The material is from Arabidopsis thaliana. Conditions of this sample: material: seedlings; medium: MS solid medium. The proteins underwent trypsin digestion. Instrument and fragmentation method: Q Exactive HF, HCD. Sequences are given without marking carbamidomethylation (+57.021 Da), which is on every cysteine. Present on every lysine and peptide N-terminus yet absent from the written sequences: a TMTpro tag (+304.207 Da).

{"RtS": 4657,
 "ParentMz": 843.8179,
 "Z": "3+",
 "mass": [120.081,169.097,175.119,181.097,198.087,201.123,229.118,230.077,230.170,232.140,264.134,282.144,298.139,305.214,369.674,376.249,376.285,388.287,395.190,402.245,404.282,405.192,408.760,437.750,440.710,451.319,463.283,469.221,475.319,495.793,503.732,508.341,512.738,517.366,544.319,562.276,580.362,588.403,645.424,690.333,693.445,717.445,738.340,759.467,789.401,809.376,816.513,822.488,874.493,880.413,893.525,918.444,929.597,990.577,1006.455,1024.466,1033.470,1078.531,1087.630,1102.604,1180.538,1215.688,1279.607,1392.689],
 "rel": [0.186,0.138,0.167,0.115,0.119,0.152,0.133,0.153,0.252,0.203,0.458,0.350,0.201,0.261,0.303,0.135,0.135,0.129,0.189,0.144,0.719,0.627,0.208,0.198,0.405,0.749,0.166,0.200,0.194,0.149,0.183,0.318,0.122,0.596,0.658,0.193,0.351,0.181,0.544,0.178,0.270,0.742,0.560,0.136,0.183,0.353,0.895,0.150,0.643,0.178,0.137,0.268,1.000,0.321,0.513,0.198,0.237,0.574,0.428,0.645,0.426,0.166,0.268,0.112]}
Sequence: VLQNDIDLLNPPAELEK (confident, 99%)
Modified residues: only the fixed ones | Theoretical neutral mass: 2528.4347 Da | Precursor mass error: -1.1 ppm | Matched intensity: 37% | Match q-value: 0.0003 | Observed mass: 2528.432 Da | Residues whose order the peaks leave open: I6-D7, L9-N10
Peak annotations: 298.139 int PAE; 305.214 cleaved tag; 376.285 a1; 395.190 int PPAE; 404.282 b1; 451.319 y1; 495.793 y6 2+; 517.366 b2; 544.319 y7 2+; 580.362 y2; 645.424 b3; 693.445 y3; 759.467 b4; 822.488 y4; 874.493 b5; 893.525 y5; 990.577 y6; 1087.630 y7; 1102.604 b7; 1215.688 b8